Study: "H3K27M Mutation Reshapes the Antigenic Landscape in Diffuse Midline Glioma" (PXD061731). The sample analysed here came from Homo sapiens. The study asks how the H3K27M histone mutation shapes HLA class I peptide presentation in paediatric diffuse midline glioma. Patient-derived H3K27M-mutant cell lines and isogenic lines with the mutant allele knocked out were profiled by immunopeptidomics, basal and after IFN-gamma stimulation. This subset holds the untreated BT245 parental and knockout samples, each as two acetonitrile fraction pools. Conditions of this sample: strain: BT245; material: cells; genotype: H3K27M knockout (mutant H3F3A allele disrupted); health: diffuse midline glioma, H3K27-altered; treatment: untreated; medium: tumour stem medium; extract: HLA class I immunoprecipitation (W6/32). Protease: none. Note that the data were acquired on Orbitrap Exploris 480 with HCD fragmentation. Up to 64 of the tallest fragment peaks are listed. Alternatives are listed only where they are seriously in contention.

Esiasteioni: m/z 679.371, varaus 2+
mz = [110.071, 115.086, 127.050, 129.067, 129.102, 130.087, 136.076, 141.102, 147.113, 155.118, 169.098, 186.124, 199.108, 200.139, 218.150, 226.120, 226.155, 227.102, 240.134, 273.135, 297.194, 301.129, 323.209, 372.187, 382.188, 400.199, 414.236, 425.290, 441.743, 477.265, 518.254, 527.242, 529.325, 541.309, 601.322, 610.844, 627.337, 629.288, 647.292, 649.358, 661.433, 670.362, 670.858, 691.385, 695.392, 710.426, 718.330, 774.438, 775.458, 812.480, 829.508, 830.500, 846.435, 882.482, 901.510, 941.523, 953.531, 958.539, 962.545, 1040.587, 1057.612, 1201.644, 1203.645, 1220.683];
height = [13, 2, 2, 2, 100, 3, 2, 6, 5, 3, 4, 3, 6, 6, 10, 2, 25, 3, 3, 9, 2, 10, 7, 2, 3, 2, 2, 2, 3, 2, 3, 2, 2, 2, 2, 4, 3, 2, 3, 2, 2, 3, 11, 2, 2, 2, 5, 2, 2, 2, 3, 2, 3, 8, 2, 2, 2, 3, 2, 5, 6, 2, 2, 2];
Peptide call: HYVEAEKLRGR
Confidence: strong, 90%
Modified residues: none
Molecular formula: C59H96N20O17
Explained intensity: 24%
Neutral mass: 1356.727 Da
Stretches of unproven order: A5-R11
What each peak is: 110.071 [immonium H], 136.076 [immonium Y], 273.135 [a2], 301.129 [b2], 382.188 [b3-H2O], 400.199 [b3], 610.844 [y10²⁺], 670.362 [p-H2O²⁺], 670.858 [p-NH3²⁺], 812.480 [y7-NH3], 829.508 [y7], 941.523 [y8-NH3], 958.539 [y8], 1040.587 [y9-NH3], 1057.612 [y9], 1203.645 [y10-NH3], 1220.683 [y10]